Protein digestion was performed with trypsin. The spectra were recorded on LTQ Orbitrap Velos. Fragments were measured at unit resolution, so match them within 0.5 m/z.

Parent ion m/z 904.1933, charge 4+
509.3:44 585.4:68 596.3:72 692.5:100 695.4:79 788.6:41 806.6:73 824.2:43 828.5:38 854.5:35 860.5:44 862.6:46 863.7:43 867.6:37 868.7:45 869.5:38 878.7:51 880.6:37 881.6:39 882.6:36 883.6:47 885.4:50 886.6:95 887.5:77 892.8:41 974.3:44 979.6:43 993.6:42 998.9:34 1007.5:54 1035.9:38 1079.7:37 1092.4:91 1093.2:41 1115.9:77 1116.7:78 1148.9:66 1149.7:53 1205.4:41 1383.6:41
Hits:
  FNLPIPTATGGATQSGYLTLNLPEM[Oxidation]WEVSGYNR [fairly high, 90%]
Modifications: oxidation on M25; Elemental formula: C162H245N41O51S; Monoisotopic mass: 3612.7559 Da; Error: -3.3 ppm; Bond coverage: 8 of 32; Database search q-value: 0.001; Precursor neutral mass: 3612.744 Da; Residues whose order the peaks leave open: F1-I5, P6-A8, T9-S15, G16-T19, L20-L22, P23-E27, G30-R33
Fragment assignments:
509.3 44 y4
585.4 68 b5
596.3 72 y5
692.5 100 y11^2+
695.4 79 y6
788.6 41 unknown
806.6 73 unknown
824.2 43 unknown
828.5 38 unknown
854.5 35 b8
860.5 44 unknown
862.6 46 y14^2+
863.7 43 unknown
867.6 37 unknown
868.7 45 unknown
869.5 38 unknown
878.7 51 unknown
880.6 37 unknown
881.6 39 unknown
882.6 36 unknown
883.6 47 unknown
885.4 50 unknown
886.6 95 unknown
887.5 77 unknown
892.8 41 unknown
974.3 44 unknown
979.6 43 unknown
993.6 42 unknown
998.9 34 unknown
1007.5 54 unknown
1035.9 38 unknown
1079.7 37 y18^2+
1092.4 91 unknown
1093.2 41 unknown
1115.9 77 unknown
1116.7 78 unknown
1148.9 66 unknown
1149.7 53 unknown
1205.4 41 unknown
1383.6 41 y11